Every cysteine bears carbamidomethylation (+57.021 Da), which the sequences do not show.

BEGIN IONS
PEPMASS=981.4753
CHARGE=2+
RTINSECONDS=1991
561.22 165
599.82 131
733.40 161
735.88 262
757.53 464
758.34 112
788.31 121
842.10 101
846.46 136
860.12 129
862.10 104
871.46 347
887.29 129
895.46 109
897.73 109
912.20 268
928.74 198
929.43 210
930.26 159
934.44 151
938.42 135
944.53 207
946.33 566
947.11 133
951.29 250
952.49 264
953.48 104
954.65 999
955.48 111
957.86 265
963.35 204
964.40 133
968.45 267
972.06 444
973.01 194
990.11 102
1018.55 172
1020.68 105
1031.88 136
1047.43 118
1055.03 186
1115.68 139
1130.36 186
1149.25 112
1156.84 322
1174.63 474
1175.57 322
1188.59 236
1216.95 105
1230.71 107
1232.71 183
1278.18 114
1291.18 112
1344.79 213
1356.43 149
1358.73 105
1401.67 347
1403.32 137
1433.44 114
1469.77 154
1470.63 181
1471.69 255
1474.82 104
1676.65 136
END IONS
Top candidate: QDGFIGDVCVNPVTIDGR - fairly high, 90%
Chemical formula: C83H132N24O29S
Calculated monoisotopic mass: 1960.9313 Da
Share of listed intensity explained: 23%
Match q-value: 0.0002
Observed mass: 1960.936 Da
Residues the ladder does not order: Q1-D2, G3-I5, V8-V10, P12-R18
Fragment ions: y5 or b5 at 561.22, b7 at 733.40, y7 at 757.53, y7 13C at 758.34, y16++ at 860.12, y8 at 871.46, y9-H2O at 952.49, y9-H2O 13C at 953.48, parent-H2O++ at 972.06, b11-NH3 at 1188.59, y12 at 1344.79, y13 at 1401.67

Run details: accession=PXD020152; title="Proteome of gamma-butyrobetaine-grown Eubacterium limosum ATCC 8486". Sampled organism(s): Eubacterium limosum. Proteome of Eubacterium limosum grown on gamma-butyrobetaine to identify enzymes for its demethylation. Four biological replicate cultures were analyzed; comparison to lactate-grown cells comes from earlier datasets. Experimental condition: strain: ATCC 8486; genome: CP019962.1; material: cells; treatment: gamma-butyrobetaine as growth substrate; dose: 50 mM; medium: defined anaerobic low salt medium. The protein sample was treated with trypsin for digestion. Spectra from Orbitrap Fusion. Fragment tolerance: 0.5 m/z.